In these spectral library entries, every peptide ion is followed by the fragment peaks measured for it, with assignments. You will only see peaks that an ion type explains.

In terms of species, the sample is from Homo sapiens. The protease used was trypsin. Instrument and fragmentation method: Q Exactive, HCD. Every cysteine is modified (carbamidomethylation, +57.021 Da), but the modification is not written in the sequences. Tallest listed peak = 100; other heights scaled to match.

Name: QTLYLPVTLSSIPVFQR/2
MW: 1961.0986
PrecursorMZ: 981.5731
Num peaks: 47
136.077 15 imm Y
169.135 2 internal PV-CO
175.121 2 y1
197.130 2 internal PV
202.123 2 a2
212.106 6 b2-H2O
215.143 3 internal TL
230.116 11 b2
249.162 3 internal LY-CO
277.158 4 internal LY
280.170 2 internal PVT-H2O
298.182 3 internal PVT
315.208 2 a3
325.191 10 b3-H2O
326.179 4 b3-NH3
343.202 12 b3
360.198 2 internal TLY-H2O
378.207 6 internal TLY
411.266 2 internal LPVT
450.246 2 y3
473.282 3 internal YLPV
478.271 4 a4
488.256 9 b4-H2O
489.245 9 b4-NH3
491.296 2 internal TLYL
506.268 11 b4
574.334 2 y10++
591.359 3 a5
601.341 7 b5-H2O
619.359 3 b5
629.346 3 y5-NH3
646.375 16 y5
672.391 1 y12++
759.464 2 y6
846.500 4 y7
933.528 12 y8
972.551 2 precursor-H2O++
973.054 3 precursor-NH3++
1046.611 6 y9
1147.668 12 y10
1246.725 3 y11
1325.776 2 y12-H2O
1326.763 2 y12-NH3
1343.767 100 y12
1456.848 13 y13
1619.903 7 y14
1732.974 2 y15
Certainty: 99%

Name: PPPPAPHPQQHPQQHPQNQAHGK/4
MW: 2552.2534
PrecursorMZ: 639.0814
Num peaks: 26
195.115 29 b2
204.136 16 y2
266.151 7 internal PPA
341.197 9 y3
363.204 8 internal PPPA
440.232 32 y8++
460.258 7 b5
500.264 11 internal PPAPH
597.323 7 internal PPPAPH
614.813 43 y22++++
615.062 37 y22++++ M+1
620.649 32 y16+++
632.315 12 b12-H2O++
676.814 8 y12-NH3++
685.350 24 y12++
694.370 12 b7
698.677 11 y18+++
754.712 34 y20+++
787.059 100 y21+++
809.390 7 y14-NH3++
819.404 19 y22+++
879.452 33 y8
930.456 20 y16++
990.490 13 y17-NH3++
1016.514 7 y9
1047.538 8 b10
Certainty: 99%